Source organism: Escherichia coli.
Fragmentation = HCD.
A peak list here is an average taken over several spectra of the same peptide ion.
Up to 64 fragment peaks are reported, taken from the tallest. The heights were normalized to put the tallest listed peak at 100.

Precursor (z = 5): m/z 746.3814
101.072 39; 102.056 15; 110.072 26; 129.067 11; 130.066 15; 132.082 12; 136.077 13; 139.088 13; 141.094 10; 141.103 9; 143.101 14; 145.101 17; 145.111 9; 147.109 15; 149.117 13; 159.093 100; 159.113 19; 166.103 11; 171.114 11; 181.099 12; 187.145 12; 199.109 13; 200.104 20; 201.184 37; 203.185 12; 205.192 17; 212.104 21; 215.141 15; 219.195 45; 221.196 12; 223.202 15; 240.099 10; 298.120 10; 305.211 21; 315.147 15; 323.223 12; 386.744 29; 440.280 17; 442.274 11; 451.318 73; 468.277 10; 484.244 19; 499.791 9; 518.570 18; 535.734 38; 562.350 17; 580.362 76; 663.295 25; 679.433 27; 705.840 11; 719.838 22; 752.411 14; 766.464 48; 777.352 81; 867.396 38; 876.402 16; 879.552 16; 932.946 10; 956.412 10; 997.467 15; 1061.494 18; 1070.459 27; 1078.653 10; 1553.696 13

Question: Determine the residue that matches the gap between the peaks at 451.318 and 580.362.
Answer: For a gap of 129.044, the match is glutamate (E), with residue mass 129.043.

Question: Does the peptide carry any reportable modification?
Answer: Yes. Reportable: an iTRAQ 8-plex tag on the N-terminus, carbamidomethylation on C3, carbamidomethylation on C4 and an iTRAQ 8-plex tag on K27.

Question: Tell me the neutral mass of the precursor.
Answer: A neutral mass of 3726.871 Da follows from (m/z − 1.00728) × 5.

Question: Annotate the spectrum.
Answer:
| m/z | ion |
|---|---|
| 451.318 | y1 +K(+304.21) |
| 580.362 | y2 +E |
| 679.433 | y3 +V |
| 766.464 | y4 +S |
| 879.552 | y5 +L |
| 440.280 | y5++ |
| 1078.653 | y7 +AQ |
| 442.274 | b1 +(+304.21)-H |
| 956.412 | b5 |
| 1070.459 | b6 +N |
| 535.734 | b6++ |
| 663.295 | b9++ +PTG |
| 719.838 | b10++ +I |
| 1553.696 | b11 +D |
| 777.352 | b11++ |
| 518.570 | b11+++ |
| 876.402 | b13++ +PT |
| 932.946 | b14++ +L |
| 997.467 | b15++ +E |
| 1061.494 | b16++ +Q |
| 562.350 | y2-H2O |
| 867.396 | b13-H2O++ |
| 171.114 | int. GI |
| 181.099 | int. PT-H2O |
| 187.145 | int. TL-CO |
| 199.109 | int. PT |
| 200.104 | int. AQ |
| 212.104 | int. NP |
| 215.141 | int. TL |
| 315.147 | int. QW |
| 484.244 | int. PTGID |
| 101.072 | imm(Q) |
| 102.056 | imm(E) |
| 110.072 | imm(H) |
| 159.093 | imm(W) |
| 305.211 | cleaved tag |

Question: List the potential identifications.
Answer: (+304.21)-HGC(+57.02)C(+57.02)HNPTGIDPTLEQWQTLAQLSVEK(+304.21) (prob. 99%)

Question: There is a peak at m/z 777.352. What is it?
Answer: The m/z 777.352 peak is b11++, meaning the first 11 residues (HGCCHNPTGID), charge 2+.

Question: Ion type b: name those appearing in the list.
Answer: b1, b5, b6, b9, b10, b11, b13, b14, b15 and b16.

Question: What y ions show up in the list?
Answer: y1, y2, y3, y4, y5 and y7.

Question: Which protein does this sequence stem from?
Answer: Aspartate aminotransferase (aspC, P00509), residues 178 to 204.